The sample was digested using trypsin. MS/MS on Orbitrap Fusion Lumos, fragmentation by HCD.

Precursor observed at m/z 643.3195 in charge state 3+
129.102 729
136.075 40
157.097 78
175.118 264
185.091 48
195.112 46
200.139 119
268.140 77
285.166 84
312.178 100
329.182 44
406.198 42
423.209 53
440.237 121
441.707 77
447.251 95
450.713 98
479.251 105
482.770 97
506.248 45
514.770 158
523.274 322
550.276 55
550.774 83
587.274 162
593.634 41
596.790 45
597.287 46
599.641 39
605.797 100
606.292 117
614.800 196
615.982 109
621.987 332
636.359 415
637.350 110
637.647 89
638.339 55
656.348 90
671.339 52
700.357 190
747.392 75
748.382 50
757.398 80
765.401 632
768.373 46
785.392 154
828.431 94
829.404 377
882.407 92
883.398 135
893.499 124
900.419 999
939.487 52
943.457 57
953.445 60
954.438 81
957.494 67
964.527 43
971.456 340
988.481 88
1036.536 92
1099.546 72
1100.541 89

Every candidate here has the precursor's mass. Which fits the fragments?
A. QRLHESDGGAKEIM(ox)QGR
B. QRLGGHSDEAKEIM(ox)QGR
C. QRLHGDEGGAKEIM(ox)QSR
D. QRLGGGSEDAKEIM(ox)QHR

Answer: D

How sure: 99%
Fragment matches: 900.419 (b9), 765.401 (y6-CH4SO), 636.359 (y5-CH4SO), 829.404 (y6), 971.456 (b10), 621.987 (prec-CH4SO^3+), 523.274 (y4-CH4SO), 175.118 (y1), 614.800 (b12^2+), 700.357 (y5), 587.274 (y4), 514.770 (y8^2+), 785.392 (b8), 883.398 (b9-NH3), 893.499 (y7-CH4SO), 440.237 (y3), 200.139 (internal AK), 606.292 (b12-NH3^2+), 479.251 (y7^2+), 605.797 (b12-H2O^2+), 312.178 (y2), 450.713 (b9^2+), 482.770 (y8-CH4SO^2+), 447.251 (y7-CH4SO^2+), 882.407 (b9-H2O), 656.348 (b7), 637.647 (prec-NH3^3+), 1100.541 (b11 13C), 285.166 (b2), 757.398 (a8), 441.707 (b9-H2O^2+), 268.140 (b2-NH3), 1099.546 (b11), 957.494 (y7), 953.445 (b10-H2O), 943.457 (a10), 550.276 (b11^2+), 638.339 (b7-H2O), 423.209 (y3-NH3), 939.487 (y7-H2O), 671.339 (b13^2+), 329.182 (internal AKE), 964.527 (y8-CH4SO), 406.198 (y6-H2O^2+)